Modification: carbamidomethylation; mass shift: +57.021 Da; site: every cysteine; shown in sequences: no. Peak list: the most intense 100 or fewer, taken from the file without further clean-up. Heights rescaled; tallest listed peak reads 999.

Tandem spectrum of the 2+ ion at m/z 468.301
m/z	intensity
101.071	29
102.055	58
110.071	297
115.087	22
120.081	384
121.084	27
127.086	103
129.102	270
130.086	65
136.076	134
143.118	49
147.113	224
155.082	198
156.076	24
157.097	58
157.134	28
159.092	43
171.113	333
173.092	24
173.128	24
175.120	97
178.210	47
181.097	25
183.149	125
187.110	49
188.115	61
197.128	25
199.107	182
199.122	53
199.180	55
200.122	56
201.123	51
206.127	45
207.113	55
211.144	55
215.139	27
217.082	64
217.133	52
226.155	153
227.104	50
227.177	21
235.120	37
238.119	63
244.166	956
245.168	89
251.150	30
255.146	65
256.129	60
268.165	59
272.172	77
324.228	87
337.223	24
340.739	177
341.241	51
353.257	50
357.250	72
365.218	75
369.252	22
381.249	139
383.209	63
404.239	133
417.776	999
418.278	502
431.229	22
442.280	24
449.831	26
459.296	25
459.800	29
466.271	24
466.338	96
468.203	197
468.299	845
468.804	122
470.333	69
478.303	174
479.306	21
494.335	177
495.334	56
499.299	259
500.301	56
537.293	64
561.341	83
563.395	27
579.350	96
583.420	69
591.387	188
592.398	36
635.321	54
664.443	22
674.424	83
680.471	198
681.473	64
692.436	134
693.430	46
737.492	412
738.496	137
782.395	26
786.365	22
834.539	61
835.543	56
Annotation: 147.113 y1, 244.166 y2, 357.250 y3, 470.333 y4, 583.420 y5, 680.471 y6, 340.739 y6++, 737.492 y7, 369.252 y7++, 834.539 y8, 417.776 y8++, 199.107 b2, 256.129 b3, 466.271 b5, 579.350 b6, 692.436 b7, 129.102 y1-H2O, 130.086 y1-NH3, 226.155 y2-H2O, 181.097 b2-H2O, 238.119 b3-H2O, 561.341 b6-H2O, 674.424 b7-H2O, 171.113 a2, 664.443 a7, 459.296 prec-H2O++, 468.299 prec++, 127.086 internal PG-CO, 155.082 internal PG, 183.149 internal PI-CO, 199.180 internal IL-CO, 211.144 internal PI, 227.177 internal IL, 268.165 internal GPI, 324.228 internal PIL, 365.218 internal PGPI, 381.249 internal GPIL, 478.303 internal PGPIL, 591.387 internal PGPILI, 245.168 y2 M+1, 341.241 y6++ M+1, 418.278 y8++ M+1, 459.800 prec-H2O++ M+1, 468.804 prec++ M+1, 479.306 internal PGPIL M+1, 592.398 internal PGPILI M+1, 681.473 y6 M+1, 693.430 b7 M+1, 738.496 y7 M+1, 835.543 y8 M+1
Ranked matches:
#1 TPGPILIPK, probability 0.99
PTMs: none | Intensity explained: 70% | Bond coverage: 8 of 8 | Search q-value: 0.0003 | Observed mass: 934.587 Da

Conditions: Recorded for this sample: run type: standard; material: synthetic tryptic peptide pool. Instrument: Orbitrap Fusion ETD; fragmentation: HCD. Origin: chemical peptide synthesis.